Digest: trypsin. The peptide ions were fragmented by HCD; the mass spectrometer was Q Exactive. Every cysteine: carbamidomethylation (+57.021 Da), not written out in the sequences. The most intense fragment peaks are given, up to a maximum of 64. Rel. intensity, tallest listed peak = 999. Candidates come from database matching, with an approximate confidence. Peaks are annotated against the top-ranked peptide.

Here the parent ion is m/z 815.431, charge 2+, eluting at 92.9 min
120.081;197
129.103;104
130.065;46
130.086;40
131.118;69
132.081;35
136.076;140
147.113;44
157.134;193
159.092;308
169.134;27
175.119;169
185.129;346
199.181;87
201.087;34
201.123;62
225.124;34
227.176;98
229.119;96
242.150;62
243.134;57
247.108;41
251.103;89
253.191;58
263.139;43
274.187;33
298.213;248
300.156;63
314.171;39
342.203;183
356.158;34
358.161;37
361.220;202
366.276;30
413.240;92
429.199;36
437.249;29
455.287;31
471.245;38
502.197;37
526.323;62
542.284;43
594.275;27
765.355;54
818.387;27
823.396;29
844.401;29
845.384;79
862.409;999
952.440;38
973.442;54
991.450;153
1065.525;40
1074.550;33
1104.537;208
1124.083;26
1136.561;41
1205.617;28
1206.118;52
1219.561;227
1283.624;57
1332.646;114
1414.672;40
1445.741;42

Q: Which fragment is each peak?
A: {"862.409": "y8", "185.129": "b2", "298.213": "b3", "1219.561": "y11", "1104.537": "y10", "361.220": "y3", "157.134": "a2", "342.203": "int. LID", "175.119": "y1", "991.450": "y9", "1332.646": "y12", "227.176": "int. IL", "229.119": "int. ID", "199.181": "int. IL-28", "845.384": "y8-17", "526.323": "b5", "201.123": "int. ID-28", "243.134": "int. LE", "765.355": "y7", "973.442": "y9-18", "1445.741": "y13", "471.245": "int. IDLE", "358.161": "int. DLE", "502.197": "int. PGTMD", "225.124": "int. LE-18", "274.187": "y2", "455.287": "int. ILID", "844.401": "y8-18"}

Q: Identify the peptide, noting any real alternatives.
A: AILIDLEPGTMDSVR (confidence 99%)

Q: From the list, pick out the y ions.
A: y1, y2, y3, y7, y8, y9, y10, y11, y12 and y13.